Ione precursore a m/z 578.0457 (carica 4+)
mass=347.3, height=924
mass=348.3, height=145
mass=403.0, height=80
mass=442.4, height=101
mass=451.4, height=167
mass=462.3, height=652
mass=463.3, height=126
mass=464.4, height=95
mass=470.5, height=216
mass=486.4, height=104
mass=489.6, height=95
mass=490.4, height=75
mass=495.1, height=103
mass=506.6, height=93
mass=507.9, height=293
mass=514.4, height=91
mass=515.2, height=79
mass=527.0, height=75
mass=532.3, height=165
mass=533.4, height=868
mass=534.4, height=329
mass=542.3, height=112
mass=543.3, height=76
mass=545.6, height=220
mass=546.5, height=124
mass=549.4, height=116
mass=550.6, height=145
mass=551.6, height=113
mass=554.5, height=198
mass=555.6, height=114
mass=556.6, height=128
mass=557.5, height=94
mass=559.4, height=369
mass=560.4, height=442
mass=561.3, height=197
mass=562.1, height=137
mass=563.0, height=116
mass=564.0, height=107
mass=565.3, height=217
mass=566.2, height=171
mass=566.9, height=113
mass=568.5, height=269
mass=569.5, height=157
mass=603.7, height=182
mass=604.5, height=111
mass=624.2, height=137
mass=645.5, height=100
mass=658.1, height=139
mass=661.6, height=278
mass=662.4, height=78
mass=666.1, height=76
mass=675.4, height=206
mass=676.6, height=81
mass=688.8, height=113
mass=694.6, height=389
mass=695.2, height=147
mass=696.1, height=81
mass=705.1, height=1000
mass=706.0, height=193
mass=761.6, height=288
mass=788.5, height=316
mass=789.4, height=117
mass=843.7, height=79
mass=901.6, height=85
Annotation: 347.3 -> y3, 554.5 -> y11^2, 661.6 -> y13^2, 705.1 -> y14^2, 761.6 -> y15^2, 675.4 -> b6, 788.5 -> b7, 901.6 -> b8, 694.6 -> y20^3 or b13^2, 676.6 -> b6 isotope, 789.4 -> b7 isotope
Peptide candidates:
#1 DLFEGLLISDVEGHPSPGVAEK - high
Molecular formula: C103H161N25O35
Bond coverage: 6 of 21
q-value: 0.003
Neutral mass: 2308.154 Da
Residues the ladder does not order: D1-L6, D10-V11, E12-V19, A20-K22

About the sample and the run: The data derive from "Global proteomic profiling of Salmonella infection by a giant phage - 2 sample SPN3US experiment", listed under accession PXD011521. Digestion of the proteins employed trypsin. Which instrument? LTQ Orbitrap Velos. The fragment scans are low resolution (about ±0.5 m/z).